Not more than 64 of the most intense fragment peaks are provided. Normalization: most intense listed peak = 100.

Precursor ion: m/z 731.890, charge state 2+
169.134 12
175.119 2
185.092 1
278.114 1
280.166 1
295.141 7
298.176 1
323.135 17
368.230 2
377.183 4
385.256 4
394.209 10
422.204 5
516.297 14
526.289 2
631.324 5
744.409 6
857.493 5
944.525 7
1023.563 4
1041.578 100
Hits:
  (pyro)-QNPVPSLLDMPIR - 99%
Chemical formula: C65H107N17O19S
Monoisotopic mass: 1461.7650 Da
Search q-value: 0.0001
Fragment assignments:
mz,ion
175.119,y1+
185.092,PS internal
280.166,PSL-H2O internal
295.141,a3+
298.176,PSL internal
323.135,b3+
368.230,y3-NH3+
385.256,y3+
394.209,a4+
422.204,b4+
516.297,y4+
526.289,PSLLD internal
631.324,y5+
744.409,y6+
857.493,y7+
944.525,y8+
1023.563,y9-H2O+
1041.578,y9+

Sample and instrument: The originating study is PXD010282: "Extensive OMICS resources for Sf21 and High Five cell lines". The study covers Spodoptera frugiperda and Trichoplusia ni. Sample conditions: strain: High Five; material: cells; extract: tryptic peptides, high pH reversed-phase prefractionated; method: MaxQuant Andromeda peak list, HCD FTMS. Proteins were cut into peptides with trypsin. Note that fragments of known charge are reported as if singly charged.